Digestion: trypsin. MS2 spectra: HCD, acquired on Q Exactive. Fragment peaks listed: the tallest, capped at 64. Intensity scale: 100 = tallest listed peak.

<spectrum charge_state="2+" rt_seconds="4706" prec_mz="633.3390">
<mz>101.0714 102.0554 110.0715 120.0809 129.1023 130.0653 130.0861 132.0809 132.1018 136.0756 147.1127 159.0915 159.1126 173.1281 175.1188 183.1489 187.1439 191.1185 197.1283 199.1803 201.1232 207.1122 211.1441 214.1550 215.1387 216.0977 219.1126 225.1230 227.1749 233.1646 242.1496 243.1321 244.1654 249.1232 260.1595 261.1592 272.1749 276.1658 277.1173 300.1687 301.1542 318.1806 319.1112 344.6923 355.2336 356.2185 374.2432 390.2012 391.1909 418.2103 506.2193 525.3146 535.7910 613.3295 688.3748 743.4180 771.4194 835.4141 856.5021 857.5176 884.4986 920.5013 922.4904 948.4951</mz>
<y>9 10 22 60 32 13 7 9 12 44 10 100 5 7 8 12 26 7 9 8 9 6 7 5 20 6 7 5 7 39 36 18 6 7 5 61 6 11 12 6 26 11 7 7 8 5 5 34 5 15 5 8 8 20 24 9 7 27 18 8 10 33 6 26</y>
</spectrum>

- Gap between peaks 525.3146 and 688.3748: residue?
  The difference is 163.0602, which corresponds to tyrosine (Y), residue mass 163.0633.

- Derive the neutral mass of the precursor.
  1264.663 Da, i.e. (m/z − 1.00728) × 2.

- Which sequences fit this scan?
  RPLSAYM[+15.9949]LWL
Posterior probability: 99%

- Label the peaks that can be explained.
  y1 132.1018, immonium Y 136.0756, immonium W 159.0915, y2-H2O 300.1687, y2 318.1806, b6^2 344.6923, b7^2 418.2103, b5 525.3146, b6 688.3748, b7-CH4SO 771.4194, b7 835.4141, b8-CH4SO 884.4986, a8 920.5013, b8 948.4951

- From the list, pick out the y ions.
  y1 and y2.

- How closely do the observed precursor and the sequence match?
  Referenced to the computed m/z of 633.3392, the error is -0.3 ppm.

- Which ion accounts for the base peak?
  m/z 159.0915 is due to immonium W, that is, the immonium ion of tryptophan.

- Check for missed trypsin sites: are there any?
  No.